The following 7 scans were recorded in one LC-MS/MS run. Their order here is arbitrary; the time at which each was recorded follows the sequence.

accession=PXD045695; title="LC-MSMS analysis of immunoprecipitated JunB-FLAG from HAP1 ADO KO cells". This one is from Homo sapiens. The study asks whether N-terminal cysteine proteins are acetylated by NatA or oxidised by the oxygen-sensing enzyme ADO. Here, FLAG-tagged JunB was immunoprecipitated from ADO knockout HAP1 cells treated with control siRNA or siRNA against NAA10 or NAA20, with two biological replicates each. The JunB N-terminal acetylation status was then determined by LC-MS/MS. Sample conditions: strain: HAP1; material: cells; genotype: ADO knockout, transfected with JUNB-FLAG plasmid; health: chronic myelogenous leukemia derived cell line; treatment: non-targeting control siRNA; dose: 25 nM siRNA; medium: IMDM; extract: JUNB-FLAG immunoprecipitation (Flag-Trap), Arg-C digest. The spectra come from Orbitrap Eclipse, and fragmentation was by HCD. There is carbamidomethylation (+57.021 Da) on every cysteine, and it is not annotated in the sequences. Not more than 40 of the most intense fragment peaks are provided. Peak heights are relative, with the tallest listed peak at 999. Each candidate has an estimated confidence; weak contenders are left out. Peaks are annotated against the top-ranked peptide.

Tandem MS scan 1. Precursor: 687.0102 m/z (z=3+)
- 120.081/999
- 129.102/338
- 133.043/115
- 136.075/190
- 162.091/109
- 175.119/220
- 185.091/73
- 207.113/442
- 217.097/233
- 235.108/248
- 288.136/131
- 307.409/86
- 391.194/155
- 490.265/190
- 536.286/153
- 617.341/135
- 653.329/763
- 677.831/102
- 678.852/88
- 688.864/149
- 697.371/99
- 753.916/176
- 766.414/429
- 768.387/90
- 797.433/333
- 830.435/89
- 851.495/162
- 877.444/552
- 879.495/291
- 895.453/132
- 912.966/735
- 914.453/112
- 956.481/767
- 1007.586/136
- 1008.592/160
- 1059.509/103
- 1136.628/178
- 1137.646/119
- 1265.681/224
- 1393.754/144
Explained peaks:
  175.119 y1
  391.194 y3
  490.265 y4
  653.329 y5
  766.414 y6
  879.495 y7
  1007.586 y8
  1136.628 y9
  1265.681 y10
  1393.754 y11
  697.371 y11 2+
  753.916 y12 2+
  797.433 y13 2+
  877.444 y14 2+
  912.966 y15 2+
  956.481 y16 2+
  235.108 b2
  688.864 y11-NH3 2+
  217.097 b2-H2O
  288.136 b3-H2O
  207.113 a2
  120.081 immonium F
  133.043 immonium C(cam)
  136.075 immonium Y
  1008.592 y8 13C
Best hit: FSACSLQEEKLIYVSER [near certain, 99%]
Eluted at 49.3 min

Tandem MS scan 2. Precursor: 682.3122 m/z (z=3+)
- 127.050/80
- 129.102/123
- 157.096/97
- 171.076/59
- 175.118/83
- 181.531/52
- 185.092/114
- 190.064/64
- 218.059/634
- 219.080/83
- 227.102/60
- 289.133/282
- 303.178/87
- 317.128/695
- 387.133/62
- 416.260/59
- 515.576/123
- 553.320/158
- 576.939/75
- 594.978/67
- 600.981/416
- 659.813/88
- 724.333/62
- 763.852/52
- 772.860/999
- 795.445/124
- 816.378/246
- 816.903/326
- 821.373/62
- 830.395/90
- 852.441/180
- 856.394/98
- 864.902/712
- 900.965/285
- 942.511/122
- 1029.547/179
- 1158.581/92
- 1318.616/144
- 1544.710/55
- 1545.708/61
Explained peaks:
  175.118 y1
  303.178 y2
  416.260 y3
  553.320 y4
  795.445 y6
  942.511 y7
  1029.547 y8
  1158.581 y9
  1318.616 y10
  659.813 y10 2+
  724.333 y11 2+
  1544.710 y12
  772.860 y12 2+
  816.378 y13 2+
  864.902 y14 2+
  576.939 y14 3+
  218.059 b2
  317.128 b3
  763.852 y12-H2O 2+
  856.394 y14-NH3 2+
  190.064 a2
  289.133 a3
  129.102 internal GV-CO
  157.096 internal GV
  185.092 internal PS
  227.102 internal PE
  387.133 internal PEC
  1545.708 y12 13C
Best hit: CGVPSPECESFLEHLQR [near certain, 99%]
Eluted at 50.0 min

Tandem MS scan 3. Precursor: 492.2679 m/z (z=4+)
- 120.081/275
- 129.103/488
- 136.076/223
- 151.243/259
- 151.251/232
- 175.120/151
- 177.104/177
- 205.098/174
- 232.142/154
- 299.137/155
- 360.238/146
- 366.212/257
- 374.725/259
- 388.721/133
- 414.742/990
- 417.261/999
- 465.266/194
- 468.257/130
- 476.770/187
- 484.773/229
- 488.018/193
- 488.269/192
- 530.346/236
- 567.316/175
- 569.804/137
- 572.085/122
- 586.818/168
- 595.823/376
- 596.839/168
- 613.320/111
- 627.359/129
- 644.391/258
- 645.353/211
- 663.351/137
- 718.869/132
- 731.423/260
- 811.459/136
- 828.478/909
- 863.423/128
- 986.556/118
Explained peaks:
  175.120 y1
  232.142 y2
  360.238 y3
  417.261 y4
  530.346 y5
  644.391 y6
  731.423 y7
  366.212 y7 2+
  828.478 y8
  414.742 y8 2+
  465.266 y9 2+
  986.556 y10
  567.316 y11 2+
  595.823 y12 2+
  663.351 b5
  388.721 b6 2+
  569.804 b10 2+
  718.869 b13 2+
  627.359 y6-NH3
  484.773 y10-H2O 2+
  586.818 y12-H2O 2+
  488.018 parent-NH3 4+
  177.104 internal GF-CO
  205.098 internal GF
  299.137 internal PSN
  120.081 immonium F
  136.076 immonium Y
  488.269 parent-NH3 4+ 13C
Best hit: KNEKYLGFGTPSNLGKGR [near certain, 99%]
Eluted at 27.6 min

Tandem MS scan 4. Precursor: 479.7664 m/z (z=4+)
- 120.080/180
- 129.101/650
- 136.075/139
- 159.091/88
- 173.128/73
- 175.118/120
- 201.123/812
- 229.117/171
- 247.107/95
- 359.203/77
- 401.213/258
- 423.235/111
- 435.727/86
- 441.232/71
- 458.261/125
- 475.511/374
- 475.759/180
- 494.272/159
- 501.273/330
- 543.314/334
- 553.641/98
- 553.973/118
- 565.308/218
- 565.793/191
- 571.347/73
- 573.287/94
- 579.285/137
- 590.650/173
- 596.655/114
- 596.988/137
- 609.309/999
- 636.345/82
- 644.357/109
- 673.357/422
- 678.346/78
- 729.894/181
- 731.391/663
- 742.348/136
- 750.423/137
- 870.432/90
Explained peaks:
  175.118 y1
  501.273 y8 2+
  565.793 y9 2+
  609.309 y10 2+
  673.357 y11 2+
  729.894 y12 2+
  553.641 y14 3+
  596.655 y15 3+
  458.261 b4
  571.347 b5
  441.232 b4-NH3
  475.511 parent-NH3 4+
  475.759 parent-NH3 4+ 13C
  553.973 y14 3+ 13C
  596.988 y15 3+ 13C
Best hit: KESIIKSEGELLERER [near certain, 99%]
Eluted at 31.0 min

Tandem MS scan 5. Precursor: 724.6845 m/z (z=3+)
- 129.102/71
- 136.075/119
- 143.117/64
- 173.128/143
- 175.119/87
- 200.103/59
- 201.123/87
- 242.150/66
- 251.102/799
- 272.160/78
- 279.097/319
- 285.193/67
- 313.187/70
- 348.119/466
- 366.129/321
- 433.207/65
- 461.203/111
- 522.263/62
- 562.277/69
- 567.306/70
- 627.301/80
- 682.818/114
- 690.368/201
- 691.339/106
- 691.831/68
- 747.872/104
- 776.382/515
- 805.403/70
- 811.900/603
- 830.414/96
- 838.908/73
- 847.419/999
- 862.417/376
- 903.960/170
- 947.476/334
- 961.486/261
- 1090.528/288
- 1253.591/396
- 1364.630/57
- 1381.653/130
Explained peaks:
  175.119 y1
  562.277 y4
  690.368 y5
  805.403 y6
  862.417 y7
  961.486 y8
  1090.528 y9
  1253.591 y10
  627.301 y10 2+
  1381.653 y11
  747.872 y12 2+
  776.382 y13 2+
  811.900 y14 2+
  847.419 y15 2+
  903.960 y16 2+
  947.476 y17 2+
  279.097 b2
  366.129 b3
  1364.630 y11-NH3
  682.818 y11-NH3 2+
  838.908 y15-NH3 2+
  348.119 b3-H2O
  461.203 b4-H2O
  251.102 a2
  173.128 internal SI-CO
  200.103 internal AAG
  201.123 internal SI
  242.150 internal LQ
  272.160 internal SIA
  313.187 internal IAAG
  136.075 immonium Y
Best hit: DYSIAAGLQYEVGDKCQVR [near certain, 99%]
Eluted at 50.9 min

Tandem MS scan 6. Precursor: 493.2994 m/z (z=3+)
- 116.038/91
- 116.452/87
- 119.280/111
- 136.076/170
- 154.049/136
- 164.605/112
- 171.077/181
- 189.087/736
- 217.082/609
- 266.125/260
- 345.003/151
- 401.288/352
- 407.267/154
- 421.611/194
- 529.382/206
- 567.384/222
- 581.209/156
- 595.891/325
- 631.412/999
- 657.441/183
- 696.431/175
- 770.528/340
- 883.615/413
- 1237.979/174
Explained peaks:
  401.288 y3
  529.382 y4
  657.441 y5
  770.528 y6
  883.615 y7
  567.384 y9 2+
  595.891 y10 2+
  631.412 y11 2+
  217.082 b2
  189.087 a2
  266.125 internal AGH
Best hit: SEAGHLLLQKLLR [near certain, 99%]
Eluted at 45.2 min

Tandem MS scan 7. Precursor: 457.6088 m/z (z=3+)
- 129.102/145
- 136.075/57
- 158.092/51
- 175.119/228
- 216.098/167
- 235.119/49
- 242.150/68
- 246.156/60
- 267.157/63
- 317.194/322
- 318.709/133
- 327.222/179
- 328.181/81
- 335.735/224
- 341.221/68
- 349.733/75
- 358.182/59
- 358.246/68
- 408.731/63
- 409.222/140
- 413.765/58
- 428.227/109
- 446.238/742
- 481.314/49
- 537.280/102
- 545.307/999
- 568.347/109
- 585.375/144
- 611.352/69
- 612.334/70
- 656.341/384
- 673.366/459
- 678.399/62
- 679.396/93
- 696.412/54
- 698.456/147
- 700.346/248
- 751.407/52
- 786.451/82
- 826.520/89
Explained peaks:
  175.119 y1
  246.156 y2
  317.194 y3
  446.238 y4
  545.307 y5
  673.366 y6
  786.451 y7
  129.102 b2 2+
  585.375 b5
  698.456 b6
  349.733 b6 2+
  826.520 b7
  413.765 b7 2+
  158.092 y1-NH3
  428.227 y4-H2O
  656.341 y6-NH3
  328.181 y6-H2O 2+
  568.347 b5-NH3
  341.221 b6-NH3 2+
  216.098 internal SQ
  242.150 internal QL
Best hit: KKLSQLQVEAAR [near certain, 99%]
Eluted at 20.4 min